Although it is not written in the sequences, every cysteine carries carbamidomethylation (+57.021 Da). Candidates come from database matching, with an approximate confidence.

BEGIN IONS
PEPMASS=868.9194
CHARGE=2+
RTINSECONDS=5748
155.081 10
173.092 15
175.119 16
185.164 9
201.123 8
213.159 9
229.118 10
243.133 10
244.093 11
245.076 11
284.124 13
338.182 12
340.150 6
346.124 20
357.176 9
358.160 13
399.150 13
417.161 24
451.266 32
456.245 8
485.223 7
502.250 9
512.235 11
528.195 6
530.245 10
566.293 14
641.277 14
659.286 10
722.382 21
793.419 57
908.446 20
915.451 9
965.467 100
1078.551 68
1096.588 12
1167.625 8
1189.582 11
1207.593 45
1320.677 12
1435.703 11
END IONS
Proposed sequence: ATEDLELGDAGVDIYR 99%
Calculated monoisotopic mass: 1735.8265 Da | Source protein: DNA-directed RNA polymerase subunit beta (rpoB, Q5LMQ5) | Location: 756-771 | Neutral mass: 1735.824 Da
Peak annotations:
155.081,b2-H2O
173.092,b2
175.119,y1
201.123,internal DL-CO
229.118,internal DL
243.133,internal LE
244.093,internal GDA
245.076,internal ED
284.124,b3-H2O
338.182,y2
340.150,internal EDL-H2O
346.124,internal TED
357.176,internal LGDA
358.160,internal EDL
399.150,b4-H2O
417.161,b4
451.266,y3
502.250,a5
512.235,b5-H2O
530.245,b5
566.293,y4
641.277,b6-H2O
659.286,b6
722.382,y6
793.419,y7
908.446,y8
965.467,y9
1078.551,y10
1189.582,y11-H2O
1207.593,y11
1320.677,y12
1435.703,y13

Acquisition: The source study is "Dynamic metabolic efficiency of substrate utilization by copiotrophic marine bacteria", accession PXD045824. Species listed for the study: Alteromonas macleodii and Ruegeria pomeroyi DSS-3. Sample conditions: strain: DSS-3; material: cells; medium: acetate. The proteins had been digested by trypsin. The measurements were made on Orbitrap Fusion.